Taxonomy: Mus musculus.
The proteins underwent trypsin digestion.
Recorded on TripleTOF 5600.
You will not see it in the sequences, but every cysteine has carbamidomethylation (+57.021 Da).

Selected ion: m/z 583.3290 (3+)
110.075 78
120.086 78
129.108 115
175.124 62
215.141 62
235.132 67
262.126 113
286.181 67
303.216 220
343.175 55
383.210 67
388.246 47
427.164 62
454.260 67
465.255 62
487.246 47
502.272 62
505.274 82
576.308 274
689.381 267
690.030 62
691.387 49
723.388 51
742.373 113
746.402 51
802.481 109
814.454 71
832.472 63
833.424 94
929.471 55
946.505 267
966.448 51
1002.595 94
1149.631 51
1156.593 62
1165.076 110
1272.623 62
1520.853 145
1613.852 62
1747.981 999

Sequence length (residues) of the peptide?
Its length is 15 residues.

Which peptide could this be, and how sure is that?
INGKWFSILLASDKR (0.99)

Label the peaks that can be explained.
303.216 = y2, 465.255 = b8-NH3^2+, 505.274 = y4, 576.308 = y5, 689.381 = y6, 723.388 = b13^2+, 746.402 = b6, 802.481 = y7, 833.424 = b7, 929.471 = b8-NH3, 946.505 = b8, 1002.595 = y9, 1520.853 = y13, 1747.981 = precursor

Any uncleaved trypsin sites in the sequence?
Uncut after K4 and K14; total 2.

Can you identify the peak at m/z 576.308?
Assignment for m/z 576.308: y5, i.e. the last 5 residues (ASDKR), charge 1+.

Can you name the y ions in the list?
y2, y4, y5, y6, y7, y9 and y13.